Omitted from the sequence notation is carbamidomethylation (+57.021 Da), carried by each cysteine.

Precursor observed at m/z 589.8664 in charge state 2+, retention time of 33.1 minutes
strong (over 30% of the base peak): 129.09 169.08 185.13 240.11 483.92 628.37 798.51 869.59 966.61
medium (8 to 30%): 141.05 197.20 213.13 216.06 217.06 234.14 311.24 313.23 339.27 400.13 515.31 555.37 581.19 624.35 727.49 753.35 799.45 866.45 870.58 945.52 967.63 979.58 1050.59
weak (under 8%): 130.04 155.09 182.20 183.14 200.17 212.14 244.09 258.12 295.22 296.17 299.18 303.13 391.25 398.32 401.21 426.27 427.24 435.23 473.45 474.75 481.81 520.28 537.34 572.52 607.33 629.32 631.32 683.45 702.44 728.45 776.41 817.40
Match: VIPAAVIDRPK, probability 99%
Mods: none
Chemical formula: C54H95N15O14
Calculated monoisotopic mass: 1177.7183 Da
Precursor error: -0.0 ppm
Share of listed intensity explained: 55%
Bond coverage: 7 of 10
Assigned peaks: 129.09 (y1-H2O); 185.13 (a2); 213.13 (b2); 244.09 (y2); 400.13 (y3 or y7^2); 483.92 (y9^2); 515.31 (y4); 581.19 (prec-H2O^2); 628.37 (y5); 629.32 (y5 isotope); 727.49 (y6); 728.45 (y6 isotope); 798.51 (y7); 799.45 (y7 isotope); 869.59 (y8); 870.58 (y8 isotope); 966.61 (y9); 967.63 (y9 isotope)

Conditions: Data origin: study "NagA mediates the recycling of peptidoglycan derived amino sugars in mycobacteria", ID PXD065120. This sample is of Mycolicibacterium smegmatis origin. Recorded for this sample: material: whole cells; medium: Middlebrook 7H9; time: mid-exponential phase (OD600 0.8); genotype: nagA deletion mutant. The digesting enzyme was trypsin. What were the spectra measured on? Orbitrap Fusion. Fragment tolerance: 0.5 m/z.